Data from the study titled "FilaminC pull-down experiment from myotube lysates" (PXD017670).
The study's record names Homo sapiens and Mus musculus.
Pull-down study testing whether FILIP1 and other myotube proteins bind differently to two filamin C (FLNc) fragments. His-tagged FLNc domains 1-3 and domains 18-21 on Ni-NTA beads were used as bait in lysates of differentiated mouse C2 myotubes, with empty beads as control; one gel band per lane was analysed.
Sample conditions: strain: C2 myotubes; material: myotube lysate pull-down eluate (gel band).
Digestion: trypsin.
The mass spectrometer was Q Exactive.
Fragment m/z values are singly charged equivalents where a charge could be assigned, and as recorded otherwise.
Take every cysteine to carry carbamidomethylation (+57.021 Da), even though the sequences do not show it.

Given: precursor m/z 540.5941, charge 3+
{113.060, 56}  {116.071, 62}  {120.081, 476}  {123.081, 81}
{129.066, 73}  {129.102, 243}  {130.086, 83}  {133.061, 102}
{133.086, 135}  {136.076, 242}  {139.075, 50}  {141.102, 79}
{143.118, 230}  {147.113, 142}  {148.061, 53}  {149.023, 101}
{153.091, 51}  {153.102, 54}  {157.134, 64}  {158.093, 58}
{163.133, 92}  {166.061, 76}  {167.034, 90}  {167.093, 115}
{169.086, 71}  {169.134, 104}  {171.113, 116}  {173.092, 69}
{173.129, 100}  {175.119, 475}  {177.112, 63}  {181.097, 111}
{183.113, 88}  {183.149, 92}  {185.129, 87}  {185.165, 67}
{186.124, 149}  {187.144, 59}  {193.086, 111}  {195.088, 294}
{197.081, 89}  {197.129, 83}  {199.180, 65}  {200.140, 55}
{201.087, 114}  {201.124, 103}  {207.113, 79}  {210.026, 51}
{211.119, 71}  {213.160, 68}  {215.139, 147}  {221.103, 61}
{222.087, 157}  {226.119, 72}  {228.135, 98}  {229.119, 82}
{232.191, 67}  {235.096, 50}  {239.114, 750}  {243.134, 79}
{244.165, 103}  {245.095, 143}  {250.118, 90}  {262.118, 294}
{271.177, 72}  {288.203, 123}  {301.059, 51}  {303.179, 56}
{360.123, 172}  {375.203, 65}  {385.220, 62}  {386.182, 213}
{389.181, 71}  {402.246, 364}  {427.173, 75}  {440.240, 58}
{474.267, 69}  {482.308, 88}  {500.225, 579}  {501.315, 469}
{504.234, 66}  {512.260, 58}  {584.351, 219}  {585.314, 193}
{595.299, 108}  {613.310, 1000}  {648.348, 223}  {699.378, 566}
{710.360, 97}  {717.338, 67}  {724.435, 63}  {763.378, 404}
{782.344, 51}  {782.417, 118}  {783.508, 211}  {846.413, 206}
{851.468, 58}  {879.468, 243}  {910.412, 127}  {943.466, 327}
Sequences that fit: {"THFNLPM[Oxidation]DM[Oxidation]VNLR": 0.99}
Molecular formula: C69H110N20O21S2; Precursor mass error: +0.5 ppm; Intensity explained: 51%; Bond coverage: 11 of 12; Protein's organism: Mus musculus; Precursor neutral mass: 1618.760 Da; Order not fixed by the main ion series: T1-H2
Assignments:
120.08 immonium F
158.09 y(1)-NH3
175.12 y(1)
211.12 a(2)
221.10 b(2)-H2O
239.11 b(2)
271.18 y(2)-NH3
288.20 y(2)
360.12 internal-PM[Oxidation]D
375.20 internal-FNL
385.22 y(3)-NH3
386.18 b(3)
402.25 y(3)
500.23 b(4)
501.32 y(4)
504.23 y(8)++
512.26 internal-HFNL
584.35 y(5)-CH4SO
585.31 a(5)
595.30 b(5)-H2O
613.31 b(5)
648.35 y(5)
699.38 y(6)-CH4SO
710.36 b(6)
763.38 y(6)
846.41 y(7)-CH4SO
910.41 y(7)
943.47 y(8)-CH4SO